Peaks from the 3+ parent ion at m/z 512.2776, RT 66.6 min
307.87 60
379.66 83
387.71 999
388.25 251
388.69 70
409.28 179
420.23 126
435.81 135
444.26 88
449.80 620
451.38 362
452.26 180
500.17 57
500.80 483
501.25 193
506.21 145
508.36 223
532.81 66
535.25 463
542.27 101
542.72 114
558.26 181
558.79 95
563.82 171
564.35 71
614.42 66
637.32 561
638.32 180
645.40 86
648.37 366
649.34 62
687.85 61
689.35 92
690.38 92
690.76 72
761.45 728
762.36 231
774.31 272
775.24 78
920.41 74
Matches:
- (tmtpro)-DDLLHEVYAR (0.99)
PTMs: a TMTpro tag on the N-terminus
Formula: C62[13C]7H108N16[15N]2O21
Calculated monoisotopic mass: 1533.8112 Da
Error: -0.1 ppm
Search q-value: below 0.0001
Protein match: Transcriptional regulator, TetR family (KY5_1550c, A0A291Q4V8)
Residues: 56-65
Species: Streptomyces formicae
Residues the ladder does not order: A9-R10
Peak annotations:
387.71	y6^2
761.45	b4
449.80	b5^2
637.32	y5
500.80	y8^2
535.25	b2
648.37	b3
774.31	y6
762.36	b4 M+1
508.36	y4
558.26	y9^2
638.32	y5 M+1
409.28	y3
563.82	b7^2
420.23	b1
444.26	y7^2
645.40	b8^2
775.24	y6 M+1
649.34	b3 M+1

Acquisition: Material from Streptomyces formicae was analysed. The sample: material: whole-cell biomass; medium: SFM agar; time: 5 days growth. For digestion, trypsin was used. Instrument and fragmentation method: Orbitrap Eclipse, CID. Low-resolution MS/MS; allow 0.5 m/z on fragment masses.